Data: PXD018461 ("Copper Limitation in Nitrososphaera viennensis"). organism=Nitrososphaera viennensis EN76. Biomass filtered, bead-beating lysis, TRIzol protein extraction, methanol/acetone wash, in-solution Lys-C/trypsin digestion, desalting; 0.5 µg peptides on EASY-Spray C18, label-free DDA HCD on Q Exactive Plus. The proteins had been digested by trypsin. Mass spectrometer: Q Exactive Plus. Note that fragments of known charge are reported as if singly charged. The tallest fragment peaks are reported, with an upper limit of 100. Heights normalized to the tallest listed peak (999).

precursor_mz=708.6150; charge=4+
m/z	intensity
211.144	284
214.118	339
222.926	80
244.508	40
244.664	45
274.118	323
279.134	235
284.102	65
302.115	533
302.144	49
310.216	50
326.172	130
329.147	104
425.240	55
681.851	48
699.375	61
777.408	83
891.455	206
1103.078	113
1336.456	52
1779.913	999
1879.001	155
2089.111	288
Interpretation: NVDWLDPIVPEHAQAIKEELQQMK
Probability: 0.90
Next best: n/a
Modified residues: none
Chemical formula: C126H199N33O39S
Mass error: -0.5 ppm
Bond coverage: 6 of 23
Protein match: Peptide/opine/nickel ABC uptake transporter, substrate-binding protein (NVIE_016160, A0A060HK31)
Protein's organism: Nitrososphaera viennensis
Fragment ions: 1779.91 is y15, 302.12 is DW internal, 214.12 is b2, 274.12 is DW-CO internal, 2089.11 is y18, 211.14 is PI internal, 891.46 is b16-NH3++, 1879.00 is y16, 326.17 is LDP internal, 329.15 is b3, 777.41 is y13++, 425.24 is DPIV internal, 310.22 is PIV internal